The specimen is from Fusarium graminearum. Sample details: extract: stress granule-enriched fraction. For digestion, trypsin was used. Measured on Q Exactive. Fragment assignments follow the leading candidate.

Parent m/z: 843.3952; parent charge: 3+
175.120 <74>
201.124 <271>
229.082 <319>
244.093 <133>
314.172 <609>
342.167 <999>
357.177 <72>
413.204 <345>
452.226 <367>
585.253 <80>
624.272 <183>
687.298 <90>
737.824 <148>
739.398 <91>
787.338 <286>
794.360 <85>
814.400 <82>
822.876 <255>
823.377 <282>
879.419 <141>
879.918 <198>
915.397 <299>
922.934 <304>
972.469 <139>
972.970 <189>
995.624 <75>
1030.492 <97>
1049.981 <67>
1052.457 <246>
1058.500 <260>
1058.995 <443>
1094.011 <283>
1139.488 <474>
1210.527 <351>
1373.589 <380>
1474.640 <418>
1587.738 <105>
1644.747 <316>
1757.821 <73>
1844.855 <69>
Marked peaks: b3 at 342.167 | a3 at 314.172 | y9 at 1139.488 | y19^2+ isotope at 1058.995 | y12 at 1474.640 | y11 at 1373.589 | y3 at 452.226 | y10 at 1210.527 | b4 at 413.204 | b2 at 229.082 | y14 at 1644.747 | y16^2+ at 922.934 | y7 at 915.397 | y6 at 787.338 | y20^2+ at 1094.011 | y14^2+ isotope at 823.377 | internal SL at 201.124 | y19^2+ at 1058.500 | y14^2+ at 822.876 | y8 at 1052.457 | y15^2+ isotope at 879.918 | y17^2+ isotope at 972.970 | y5 at 624.272 | y12^2+ at 737.824 | y15^2+ at 879.419 | y17^2+ at 972.469 | internal AGD at 244.093 | y11^2+ at 687.298 | y13^2+ at 794.360 | b6 at 585.253 | y1 at 175.120 | y15 at 1757.821 | internal DIAG at 357.177 | y16 at 1844.855 | y19-NH3^2+ at 1049.981
Peptide call: [Acetyl]-ADIAGDVSLGLTYASHQYGDYNR (99%)
PTMs: acetylation on the N-terminus | Chemical formula: C110H162N30O39 | Matched intensity: 95% | Bond coverage: 18 of 22 | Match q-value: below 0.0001 | Protein's organism: Gibberella zeae | Neutral mass: 2527.164 Da | Residues the ladder does not order: A1-D2, G5-D6, G19-D20, Y21-N22